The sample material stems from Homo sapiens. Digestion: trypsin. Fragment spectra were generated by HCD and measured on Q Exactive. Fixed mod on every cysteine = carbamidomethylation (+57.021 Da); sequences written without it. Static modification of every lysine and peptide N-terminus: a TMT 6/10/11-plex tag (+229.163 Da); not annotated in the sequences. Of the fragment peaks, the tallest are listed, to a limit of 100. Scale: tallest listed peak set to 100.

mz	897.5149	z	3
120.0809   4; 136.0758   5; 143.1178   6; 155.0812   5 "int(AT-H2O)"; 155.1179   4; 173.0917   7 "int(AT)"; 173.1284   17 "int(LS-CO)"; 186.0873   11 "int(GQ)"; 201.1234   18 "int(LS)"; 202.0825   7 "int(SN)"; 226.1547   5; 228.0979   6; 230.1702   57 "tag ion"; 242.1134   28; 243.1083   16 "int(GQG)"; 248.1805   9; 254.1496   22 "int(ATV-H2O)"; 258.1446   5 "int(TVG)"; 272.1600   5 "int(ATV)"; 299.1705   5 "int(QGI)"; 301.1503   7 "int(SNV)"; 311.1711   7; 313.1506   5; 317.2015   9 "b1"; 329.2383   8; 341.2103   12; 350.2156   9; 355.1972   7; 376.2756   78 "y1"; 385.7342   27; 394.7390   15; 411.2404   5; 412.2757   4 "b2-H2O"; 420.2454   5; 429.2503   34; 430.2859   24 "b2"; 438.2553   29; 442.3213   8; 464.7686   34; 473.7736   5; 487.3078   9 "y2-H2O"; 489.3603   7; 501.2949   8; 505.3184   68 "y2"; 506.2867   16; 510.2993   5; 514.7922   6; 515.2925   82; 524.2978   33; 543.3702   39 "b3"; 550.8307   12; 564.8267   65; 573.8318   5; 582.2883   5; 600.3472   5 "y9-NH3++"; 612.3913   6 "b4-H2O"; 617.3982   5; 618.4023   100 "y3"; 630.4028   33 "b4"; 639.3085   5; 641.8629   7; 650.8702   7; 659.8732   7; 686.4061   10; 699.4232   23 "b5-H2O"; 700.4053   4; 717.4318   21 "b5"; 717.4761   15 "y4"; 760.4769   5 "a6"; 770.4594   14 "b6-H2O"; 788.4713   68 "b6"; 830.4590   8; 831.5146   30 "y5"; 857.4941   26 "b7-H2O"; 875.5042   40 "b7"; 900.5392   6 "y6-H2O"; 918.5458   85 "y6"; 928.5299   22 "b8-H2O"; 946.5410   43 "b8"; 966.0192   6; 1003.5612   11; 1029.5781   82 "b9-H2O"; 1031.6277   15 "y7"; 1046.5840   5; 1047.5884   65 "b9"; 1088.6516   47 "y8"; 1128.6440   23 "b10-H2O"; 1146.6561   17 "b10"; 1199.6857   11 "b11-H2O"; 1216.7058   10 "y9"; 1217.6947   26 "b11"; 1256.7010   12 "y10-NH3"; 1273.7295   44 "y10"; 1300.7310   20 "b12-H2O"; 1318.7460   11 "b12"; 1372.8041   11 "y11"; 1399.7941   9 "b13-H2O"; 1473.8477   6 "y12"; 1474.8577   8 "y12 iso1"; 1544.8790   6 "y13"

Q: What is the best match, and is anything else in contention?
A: SILSSASATVATVGQGISNVIEK (almost certain)

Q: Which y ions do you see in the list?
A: y1, y2, y3, y4, y5, y6, y7, y8, y9, y10, y11, y12 and y13.

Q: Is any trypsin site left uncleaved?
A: There are none.

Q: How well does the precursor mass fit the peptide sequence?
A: Using the theoretical m/z of 897.5162, one obtains an error of -1.4 ppm.

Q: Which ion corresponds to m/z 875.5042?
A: The signal at m/z 875.5042 is annotated b7: the first 7 residues (SILSSAS), charge 1+.